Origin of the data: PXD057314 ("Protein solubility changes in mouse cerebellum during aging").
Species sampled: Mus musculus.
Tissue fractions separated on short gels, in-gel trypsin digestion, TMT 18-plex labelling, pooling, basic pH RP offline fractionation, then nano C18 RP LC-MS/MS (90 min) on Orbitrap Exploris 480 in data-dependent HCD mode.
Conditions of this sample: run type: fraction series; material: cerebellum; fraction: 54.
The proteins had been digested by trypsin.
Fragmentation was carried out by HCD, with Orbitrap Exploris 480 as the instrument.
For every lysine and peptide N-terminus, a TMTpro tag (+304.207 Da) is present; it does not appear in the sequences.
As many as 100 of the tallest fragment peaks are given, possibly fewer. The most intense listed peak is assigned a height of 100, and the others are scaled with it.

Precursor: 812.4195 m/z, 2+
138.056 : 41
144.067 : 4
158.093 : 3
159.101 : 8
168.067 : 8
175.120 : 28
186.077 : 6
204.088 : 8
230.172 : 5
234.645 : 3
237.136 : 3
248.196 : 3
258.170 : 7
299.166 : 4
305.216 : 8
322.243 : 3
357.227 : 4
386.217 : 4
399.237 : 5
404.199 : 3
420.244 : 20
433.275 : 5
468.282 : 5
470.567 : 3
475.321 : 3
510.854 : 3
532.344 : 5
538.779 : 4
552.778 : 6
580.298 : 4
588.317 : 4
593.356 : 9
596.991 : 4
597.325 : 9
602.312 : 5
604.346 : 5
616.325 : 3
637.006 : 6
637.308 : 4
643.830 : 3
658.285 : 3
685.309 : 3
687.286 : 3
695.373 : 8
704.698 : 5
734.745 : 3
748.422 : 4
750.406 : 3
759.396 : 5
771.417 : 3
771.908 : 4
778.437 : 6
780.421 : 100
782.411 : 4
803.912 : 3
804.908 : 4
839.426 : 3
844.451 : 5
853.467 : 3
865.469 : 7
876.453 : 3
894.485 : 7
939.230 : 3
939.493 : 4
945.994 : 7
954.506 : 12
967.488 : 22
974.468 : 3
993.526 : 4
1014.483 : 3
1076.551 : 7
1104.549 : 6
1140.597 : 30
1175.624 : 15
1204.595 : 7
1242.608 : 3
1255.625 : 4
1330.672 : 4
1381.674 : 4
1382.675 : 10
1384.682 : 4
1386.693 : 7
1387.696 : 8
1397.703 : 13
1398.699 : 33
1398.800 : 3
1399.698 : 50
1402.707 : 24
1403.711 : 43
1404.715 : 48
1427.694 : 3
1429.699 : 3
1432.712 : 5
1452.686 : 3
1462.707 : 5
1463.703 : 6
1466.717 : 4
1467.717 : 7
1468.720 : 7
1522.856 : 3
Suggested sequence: DFQSGQHVM[Oxidation]VR (confidence 90%)
Formula: C63[13C]7H111N19[15N]2O21S; Matched intensity: 34%; Bond coverage: 8 of 10; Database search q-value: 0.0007; From protein: Vesicle-fusing ATPase (Nsf, P46460); Protein's organism: Mus musculus; Observed mass: 1622.824 Da
Ions assigned: y1 (175.120), y10 (1204.595), b1 (420.244), b3 (695.373), b4 (782.411), b5 (839.426), b6 (967.488), b7 (1104.549), b7^2 (552.778), b8^2 (602.312), y1-NH3 (158.093), y3-CH4SO (357.227), y3-NH3 (404.199), y5-CH4SO (593.356), y7-CH4SO (778.437), y8-CH4SO (865.469), y9-CH4SO (993.526), y10-CH4SO (1140.597), a6 (939.493), a7 (1076.551), prec-CH4SO^2 (780.421), prec-NH3^2 (803.912), whole tag (305.216)